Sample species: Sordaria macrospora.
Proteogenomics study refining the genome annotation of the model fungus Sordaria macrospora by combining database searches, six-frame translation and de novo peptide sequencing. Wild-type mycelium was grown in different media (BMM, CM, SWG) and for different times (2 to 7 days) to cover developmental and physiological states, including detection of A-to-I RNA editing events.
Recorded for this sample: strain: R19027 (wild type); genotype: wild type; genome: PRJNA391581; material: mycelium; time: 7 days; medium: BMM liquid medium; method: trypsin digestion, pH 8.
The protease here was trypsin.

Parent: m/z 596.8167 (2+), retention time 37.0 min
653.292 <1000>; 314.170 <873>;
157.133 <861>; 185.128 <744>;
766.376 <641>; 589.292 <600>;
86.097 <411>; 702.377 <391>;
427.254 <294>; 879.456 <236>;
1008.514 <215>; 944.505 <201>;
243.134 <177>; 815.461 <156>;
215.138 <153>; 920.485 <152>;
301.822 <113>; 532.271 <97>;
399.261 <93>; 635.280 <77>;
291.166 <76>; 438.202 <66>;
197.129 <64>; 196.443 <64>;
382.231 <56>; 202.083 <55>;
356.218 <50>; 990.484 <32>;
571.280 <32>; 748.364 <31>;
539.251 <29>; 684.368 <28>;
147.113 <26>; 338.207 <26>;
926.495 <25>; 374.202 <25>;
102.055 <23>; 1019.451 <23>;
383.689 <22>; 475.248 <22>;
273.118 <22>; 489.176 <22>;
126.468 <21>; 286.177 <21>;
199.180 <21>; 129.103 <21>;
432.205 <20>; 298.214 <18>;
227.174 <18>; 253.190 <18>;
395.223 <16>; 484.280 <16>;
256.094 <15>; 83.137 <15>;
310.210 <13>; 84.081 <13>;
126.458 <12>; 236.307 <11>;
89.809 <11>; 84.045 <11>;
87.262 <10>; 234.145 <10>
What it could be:
1) AIEILGGTM[+15.9949]GSK (0.99)
Cleavages seen: 9 of 11
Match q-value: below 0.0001
Observed mass: 1191.619 Da
Residues whose order the peaks leave open: A1-I2
Marked peaks:
653.292 <1000> <y7>; 314.170 <873> <b3>;
157.133 <861> <a2>; 185.128 <744> <b2>;
766.376 <641> <y8>; 589.292 <600> <y7-CH4SO>;
86.097 <411> <immonium L/I>; 702.377 <391> <y8-CH4SO>;
427.254 <294> <b4>; 879.456 <236> <y9>;
1008.514 <215> <y10>; 944.505 <201> <y10-CH4SO>;
243.134 <177> <int IE>; 815.461 <156> <y9-CH4SO>;
215.138 <153> <int IE-CO>; 920.485 <152> <?>;
301.822 <113> <?>; 532.271 <97> <y6-CH4SO>;
399.261 <93> <a4>; 635.280 <77> <y7-H2O>;
291.166 <76> <y3>; 438.202 <66> <y4>;
197.129 <64> <?>; 196.443 <64> <?>;
382.231 <56> <?>; 202.083 <55> <?>;
356.218 <50> <int IEI>; 990.484 <32> <y10-H2O>;
571.280 <32> <?>; 748.364 <31> <y8-H2O>;
539.251 <29> <y5>; 684.368 <28> <?>;
147.113 <26> <y1>; 338.207 <26> <int IEI-H2O>;
926.495 <25> <?>; 374.202 <25> <y4-CH4SO>;
102.055 <23> <immonium E>; 1019.451 <23> <?>;
383.689 <22> <y8++>; 475.248 <22> <y5-CH4SO>;
273.118 <22> <?>; 489.176 <22> <?>;
126.468 <21> <?>; 286.177 <21> <a3>;
199.180 <21> <int IL-CO>; 129.103 <21> <y1-H2O>;
432.205 <20> <?>; 298.214 <18> <?>;
227.174 <18> <int IL>; 253.190 <18> <?>;
395.223 <16> <?>; 484.280 <16> <?>;
256.094 <15> <?>; 83.137 <15> <?>;
310.210 <13> <?>; 84.081 <13> <immonium K-NH3>;
126.458 <12> <?>; 236.307 <11> <?>;
89.809 <11> <?>; 84.045 <11> <immonium E-H2O>;
87.262 <10> <?>; 234.145 <10> <y2>